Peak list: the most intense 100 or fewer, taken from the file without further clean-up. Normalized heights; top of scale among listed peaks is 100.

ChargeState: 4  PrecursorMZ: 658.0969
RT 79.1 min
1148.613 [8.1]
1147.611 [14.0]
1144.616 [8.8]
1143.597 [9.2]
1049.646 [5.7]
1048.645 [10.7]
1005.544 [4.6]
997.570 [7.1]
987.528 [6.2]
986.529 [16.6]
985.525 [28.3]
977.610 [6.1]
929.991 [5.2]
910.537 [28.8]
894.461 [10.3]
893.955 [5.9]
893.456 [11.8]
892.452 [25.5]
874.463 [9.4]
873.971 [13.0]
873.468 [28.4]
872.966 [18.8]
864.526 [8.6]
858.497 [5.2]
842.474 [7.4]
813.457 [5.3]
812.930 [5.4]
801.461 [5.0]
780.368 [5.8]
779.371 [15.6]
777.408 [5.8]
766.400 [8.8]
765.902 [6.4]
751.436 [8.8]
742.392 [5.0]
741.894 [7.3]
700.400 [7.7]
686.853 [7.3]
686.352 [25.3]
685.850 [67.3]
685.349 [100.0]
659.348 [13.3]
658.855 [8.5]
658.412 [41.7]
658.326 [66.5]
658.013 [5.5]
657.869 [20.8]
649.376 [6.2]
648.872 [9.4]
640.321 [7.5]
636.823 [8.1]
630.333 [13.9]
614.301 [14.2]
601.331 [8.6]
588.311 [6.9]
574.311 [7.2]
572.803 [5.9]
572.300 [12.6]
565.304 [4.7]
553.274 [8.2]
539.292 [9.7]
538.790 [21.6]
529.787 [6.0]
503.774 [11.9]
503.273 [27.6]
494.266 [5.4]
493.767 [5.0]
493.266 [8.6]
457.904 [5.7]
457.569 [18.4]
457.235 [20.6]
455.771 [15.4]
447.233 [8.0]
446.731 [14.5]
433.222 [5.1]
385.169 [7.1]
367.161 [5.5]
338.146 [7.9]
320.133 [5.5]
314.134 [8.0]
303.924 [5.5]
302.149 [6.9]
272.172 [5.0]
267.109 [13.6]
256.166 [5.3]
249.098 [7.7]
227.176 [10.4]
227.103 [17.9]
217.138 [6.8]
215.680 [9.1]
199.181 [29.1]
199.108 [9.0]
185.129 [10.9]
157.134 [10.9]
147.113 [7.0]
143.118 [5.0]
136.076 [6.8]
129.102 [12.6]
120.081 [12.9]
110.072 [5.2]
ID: VHSQTPEILAALPESAPAVRPTC[Carbamidomethyl]GK, probability 90%
Bond coverage: 11 of 24
Fragment matches:
- y13(2+), 685.349
- y13(2+) 13C, 685.850
- internal-IL-CO, 199.181
- y9, 985.525
- b9(2+), 503.273
- b8, 892.452
- y13(2+) 13C2, 686.352
- b10(2+), 538.790
- y13(3+), 457.235
- y13(3+) 13C, 457.569
- internal-PE, 227.103
- y9 13C, 986.529
- b7, 779.371
- b8(2+), 446.731
- b11, 1147.611
- y1-H2O, 129.102
- y11(2+), 572.300
- b9(2+) 13C, 503.774
- b8 13C, 893.456
- internal-LA-CO, 157.134
- internal-LA, 185.129
- internal-IL, 227.176
- b8 13C2, 894.461
- b10(2+) 13C, 539.292
- y11, 1143.597
- internal-TP, 199.108
- y22-H2O(2+), 1144.616
- y9(2+), 493.266
- b5, 553.274
- b11 13C, 1148.613
- y12(2+), 636.823
- b8(2+) 13C, 447.233
- internal-PES, 314.134
- y13(2+) 13C3, 686.853
- y14(2+), 741.894
- b11(2+), 574.311
- y1, 147.113
- y9 13C2, 987.528
- b10-H2O(2+), 529.787
- y11(2+) 13C, 572.803
- y15(2+), 777.408
- b7 13C, 780.368
- y13(3+) 13C2, 457.904
- y9(2+) 13C2, 494.266
- y16(2+), 812.930
- internal-LAA, 256.166
- immonium H, 110.072
- y14(2+) 13C, 742.392
- y9(2+) 13C, 493.767
- b11-H2O(2+), 565.304
- b9, 1005.544

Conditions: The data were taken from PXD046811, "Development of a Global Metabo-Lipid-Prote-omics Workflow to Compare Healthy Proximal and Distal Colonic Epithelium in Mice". The sample was sourced from Mus musculus. The proteins underwent trypsin digestion. Instrument: Q Exactive HF-X; fragmentation: HCD.